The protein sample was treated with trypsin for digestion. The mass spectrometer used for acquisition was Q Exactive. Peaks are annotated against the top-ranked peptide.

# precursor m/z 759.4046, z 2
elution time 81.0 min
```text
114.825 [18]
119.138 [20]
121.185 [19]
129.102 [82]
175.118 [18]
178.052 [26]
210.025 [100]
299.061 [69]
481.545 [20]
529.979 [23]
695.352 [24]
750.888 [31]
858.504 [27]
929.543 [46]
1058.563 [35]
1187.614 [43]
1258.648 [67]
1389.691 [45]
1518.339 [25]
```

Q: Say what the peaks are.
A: 175.118 [y1], 695.352 [y12^2+], 750.888 [precursor-NH3^2+], 858.504 [y7], 929.543 [y8], 1058.563 [y9], 1187.614 [y10], 1258.648 [y11], 1389.691 [y12]

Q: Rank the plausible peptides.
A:
1. KMAEEAAELEKLR [0.99]

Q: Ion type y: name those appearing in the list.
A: y1, y7, y8, y9, y10, y11 and y12.

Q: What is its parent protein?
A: ATP synthase subunit beta (C3747_137g85, A0A2V2WKF5, Trypanosoma cruzi), residues 495 to 507 (not unique: other genes encoding it, 1).

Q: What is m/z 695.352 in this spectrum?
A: m/z: 695.352 | Ion: y12^2+ | Description: the last 12 residues (MAEEAAELEKLR), charge 2+

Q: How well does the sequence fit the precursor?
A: With a calculated m/z of 759.4032, the error comes to +1.8 ppm.